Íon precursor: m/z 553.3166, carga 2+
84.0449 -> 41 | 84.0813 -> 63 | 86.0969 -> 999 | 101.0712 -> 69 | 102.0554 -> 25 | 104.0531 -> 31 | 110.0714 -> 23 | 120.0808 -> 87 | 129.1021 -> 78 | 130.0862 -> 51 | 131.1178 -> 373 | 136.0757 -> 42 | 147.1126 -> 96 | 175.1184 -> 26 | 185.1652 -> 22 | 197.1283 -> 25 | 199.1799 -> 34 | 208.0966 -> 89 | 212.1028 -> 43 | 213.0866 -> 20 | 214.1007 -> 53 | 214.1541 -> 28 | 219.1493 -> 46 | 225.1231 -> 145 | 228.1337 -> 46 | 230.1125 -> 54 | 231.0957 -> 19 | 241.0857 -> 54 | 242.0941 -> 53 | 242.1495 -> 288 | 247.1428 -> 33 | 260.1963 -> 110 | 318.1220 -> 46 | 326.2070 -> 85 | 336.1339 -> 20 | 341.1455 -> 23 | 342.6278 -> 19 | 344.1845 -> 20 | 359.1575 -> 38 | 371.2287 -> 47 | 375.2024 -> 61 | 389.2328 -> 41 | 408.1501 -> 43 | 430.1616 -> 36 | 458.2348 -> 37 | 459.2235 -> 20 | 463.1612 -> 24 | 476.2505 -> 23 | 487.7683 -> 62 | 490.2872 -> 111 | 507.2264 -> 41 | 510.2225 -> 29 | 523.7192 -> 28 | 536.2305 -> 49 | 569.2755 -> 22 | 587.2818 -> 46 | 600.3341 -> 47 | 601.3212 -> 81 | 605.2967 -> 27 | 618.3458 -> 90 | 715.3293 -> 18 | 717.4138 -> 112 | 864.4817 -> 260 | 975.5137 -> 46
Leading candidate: LQFVQTELK (confident, 99%)
Molecular formula: C51H84N12O15 | Calculated mass: 1104.6179 Da | Precursor mass error: +0.7 ppm | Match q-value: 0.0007 | Precursor neutral mass: 1104.619 Da | Residues whose order the peaks leave open: L1-Q2, T6-E7
Fragment ions: 86.0969 (imm. L/I); 242.1495 (b2); 864.4817 (y7); 225.1231 (b2-NH3); 717.4138 (y6); 490.2872 (y4); 260.1963 (y2); 147.1126 (y1); 618.3458 (y5); 120.0808 (imm. F); 601.3212 (y5-NH3); 129.1021 (y1-H2O); 101.0712 (imm. Q); 84.0813 (imm. K-NH3); 487.7683 (y8-H2O^2+); 375.2024 (internal QFV); 230.1125 (internal QT); 130.0862 (y1-NH3); 600.3341 (y5-H2O); 371.2287 (y3-H2O); 228.1337 (internal VQ); 975.5137 (y8-NH3); 219.1493 (internal FV-CO); 212.1028 (internal QT-H2O); 84.0449 (imm. E-H2O); 359.1575 (internal QTE); 247.1428 (internal FV); 214.1541 (a2); 102.0554 (imm. E); 341.1455 (internal QTE-H2O); 476.2505 (internal FVQT); 213.0866 (internal TE-H2O); 231.0957 (internal TE)

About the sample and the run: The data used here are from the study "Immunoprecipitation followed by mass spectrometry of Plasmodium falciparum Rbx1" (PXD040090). Taxonomy: Plasmodium falciparum 3D7. Proteolysis was carried out with trypsin. Instrument: Q Exactive HF, HCD.